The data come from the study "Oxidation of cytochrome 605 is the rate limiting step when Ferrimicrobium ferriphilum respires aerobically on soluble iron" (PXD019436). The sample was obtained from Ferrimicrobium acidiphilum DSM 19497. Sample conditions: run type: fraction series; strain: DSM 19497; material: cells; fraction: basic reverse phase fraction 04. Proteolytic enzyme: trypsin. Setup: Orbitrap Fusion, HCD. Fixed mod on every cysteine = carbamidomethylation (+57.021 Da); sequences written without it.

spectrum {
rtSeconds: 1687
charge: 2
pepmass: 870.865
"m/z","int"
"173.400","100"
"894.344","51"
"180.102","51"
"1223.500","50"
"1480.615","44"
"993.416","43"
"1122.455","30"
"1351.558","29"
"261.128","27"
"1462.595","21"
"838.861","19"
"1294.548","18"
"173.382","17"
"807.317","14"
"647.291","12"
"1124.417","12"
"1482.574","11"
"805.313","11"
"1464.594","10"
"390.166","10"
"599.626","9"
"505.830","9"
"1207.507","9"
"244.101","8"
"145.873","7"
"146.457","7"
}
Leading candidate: LM(ox)EGATEVSCSEFGHA
Confidence in the match: secure
PTMs: oxidation on M2
Elemental formula: C71H109N19O28S2
Calculated monoisotopic mass: 1739.7131 Da
Backbone bonds with an ion: 9 of 15
Protein: Isocitrate dehydrogenase [NADP] (icd2, A0A0D8FUQ2)
Species: Ferrimicrobium acidiphilum
Ions assigned: b2+ = 261.13; b3+ = 390.17; y6+ = 647.29; y15-H2O++ = 805.31; y7+ = 807.32; y8+ = 894.34; y9+ = 993.42; y10+ = 1122.46; y11+ = 1223.50; y12+ = 1294.55; y13+ = 1351.56; y14-H2O+ = 1462.60; y14+ = 1480.62